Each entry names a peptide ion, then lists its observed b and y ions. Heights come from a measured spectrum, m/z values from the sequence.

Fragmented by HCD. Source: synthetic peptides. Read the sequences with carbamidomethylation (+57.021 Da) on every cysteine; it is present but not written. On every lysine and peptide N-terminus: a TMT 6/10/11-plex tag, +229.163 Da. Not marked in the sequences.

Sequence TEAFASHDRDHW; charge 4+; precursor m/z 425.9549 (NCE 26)
205.10 5 y_1
318.14 2 y_7 3+
331.22 10 b_1
341.82 6 y_8 3+
342.16 7 y_2
390.84 14 y_9 3+
414.52 2 y_10 3+
433.19 12 y_6 2+
453.89 1 b_10 3+
460.26 61 b_2
476.70 42 y_7 2+
499.57 5 b_11 3+
512.22 100 y_8 2+
531.30 74 b_3
585.76 44 y_9 2+
613.28 2 y_4
621.28 6 y_10 2+
678.37 9 b_4
680.33 1 b_10 2+
728.31 3 y_5

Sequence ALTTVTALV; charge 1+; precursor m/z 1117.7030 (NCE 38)
231.17 3 y_2
301.21 87 b_1
414.29 73 b_2
515.34 79 b_3
616.39 100 b_4
715.46 50 b_5
816.50 54 b_6
887.54 22 b_7
1000.62 5 b_8

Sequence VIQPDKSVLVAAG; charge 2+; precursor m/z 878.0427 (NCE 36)
442.32 44 b_2
570.38 60 b_3
613.88 40 b_7 2+
663.41 68 b_8 2+
719.96 100 b_9 2+
769.49 50 b_10 2+
782.46 23 b_5
805.01 30 b_11 2+
840.53 8 b_12 2+
973.62 10 y_8
1185.70 11 y_10

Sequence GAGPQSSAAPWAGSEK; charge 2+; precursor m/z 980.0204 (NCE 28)
287.19 8 b_1
358.23 15 b_2
376.28 32 y_1
415.25 15 b_3
505.32 5 y_2
592.35 10 y_3
640.36 11 b_5
649.37 28 y_4
720.41 18 y_5
727.39 13 b_6
772.90 5 y_13 2+
814.43 14 b_7
836.93 3 y_15 2+
885.46 30 b_8
906.49 8 y_6
956.50 100 b_9
1003.54 100 y_7
1074.58 22 y_8
1145.62 11 y_9
1232.65 10 y_10
1239.63 8 b_11
1310.67 14 b_12
1319.68 9 y_11
1454.72 3 b_14
1544.79 4 y_13
1583.77 8 b_15
1601.81 6 y_14

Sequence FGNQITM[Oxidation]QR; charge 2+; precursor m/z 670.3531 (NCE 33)
175.12 100 y_1
303.18 23 y_2
377.24 70 b_1
434.26 16 b_2
450.21 4 y_3
548.30 25 b_3
551.26 10 y_4
664.34 9 y_5
676.36 72 b_4
789.45 58 b_5
792.40 4 y_6
890.49 34 b_6
906.45 3 y_7
963.47 15 y_8
1037.53 7 b_7
1165.59 8 b_8

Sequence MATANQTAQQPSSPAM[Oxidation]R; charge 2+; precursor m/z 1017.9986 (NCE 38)
175.12 42 y_1
322.15 2 y_2
361.21 100 b_1
432.25 78 b_2
490.24 10 y_4
533.30 63 b_3
577.28 3 y_5
604.33 42 b_4
664.31 1 y_6
718.38 37 b_5
761.36 17 y_7
846.43 35 b_6
889.42 3 y_8
947.48 27 b_7
1018.52 57 b_8
1088.52 2 y_10
1146.58 26 b_9
1189.56 4 y_11
1274.64 31 b_10
1458.72 3 b_12
1545.75 2 b_13

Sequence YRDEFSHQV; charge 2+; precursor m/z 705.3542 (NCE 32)
246.14 10 y_2
383.20 12 y_3
393.23 2 b_1
397.21 3 b_4 2+
470.24 4 y_4
470.74 2 b_5 2+
514.26 7 b_6 2+
549.33 2 b_2
582.79 67 b_7 2+
617.30 4 y_5
646.81 100 b_8 2+
664.36 19 b_3
746.35 9 y_6
793.40 7 b_4
861.37 2 y_7
940.47 4 b_5
1027.50 10 b_6
1164.56 18 b_7

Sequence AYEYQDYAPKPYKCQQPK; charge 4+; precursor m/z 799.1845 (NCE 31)
473.33 25 y_2
654.39 75 y_10 3+
732.43 100 y_12 3+
753.93 25 y_8 2+
981.08 50 y_10 2+
999.46 75 b_6

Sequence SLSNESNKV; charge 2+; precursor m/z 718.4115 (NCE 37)
317.20 100 b_1
430.29 60 b_2
475.34 31 y_2
517.32 36 b_3
589.39 23 y_3
631.36 46 b_4
659.87 79 b_8 2+
676.42 67 y_4
760.40 67 b_5
805.46 23 y_5
847.44 26 b_6
919.50 26 y_6
961.48 28 b_7
1006.54 61 y_7
1119.62 41 y_8

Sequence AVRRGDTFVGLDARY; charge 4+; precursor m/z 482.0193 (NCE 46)
182.08 2 y_1
238.16 2 b_4 3+
257.17 2 b_5 3+
278.69 2 b_3 2+
295.51 100 b_6 3+
301.21 7 b_1
329.20 5 b_7 3+
338.18 3 y_2
356.74 7 b_4 2+
378.22 3 b_8 3+
385.25 5 b_5 2+
400.28 4 b_2
409.22 52 y_3
430.25 2 b_10 3+
442.77 17 b_6 2+
493.29 7 b_7 2+
524.25 17 y_4
556.38 1 b_3
566.82 5 b_8 2+
616.36 2 b_9 2+
637.33 2 y_5
644.87 2 b_10 2+
694.35 16 y_6
793.42 3 y_7

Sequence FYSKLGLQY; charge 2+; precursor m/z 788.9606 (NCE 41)
182.08 8 y_1
310.14 4 y_2
377.24 100 b_1
492.80 48 b_4 2+
540.30 61 b_2
549.34 29 b_5 2+
577.85 78 b_6 2+
627.33 43 b_3
634.39 24 b_7 2+
698.42 12 b_8 2+
950.59 9 y_6
984.59 10 b_4
1037.62 11 y_7
1097.68 5 b_5
1154.70 8 b_6
1200.68 10 y_8

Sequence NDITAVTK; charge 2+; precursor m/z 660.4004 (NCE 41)
344.21 17 b_1
376.28 32 y_1
459.24 100 b_2
477.32 32 y_2
572.32 22 b_3
576.39 17 y_3
647.43 16 y_4
673.37 26 b_4
744.41 33 b_5
748.48 20 y_5
843.48 18 b_6
861.56 10 y_6
944.53 4 b_7
976.59 4 y_7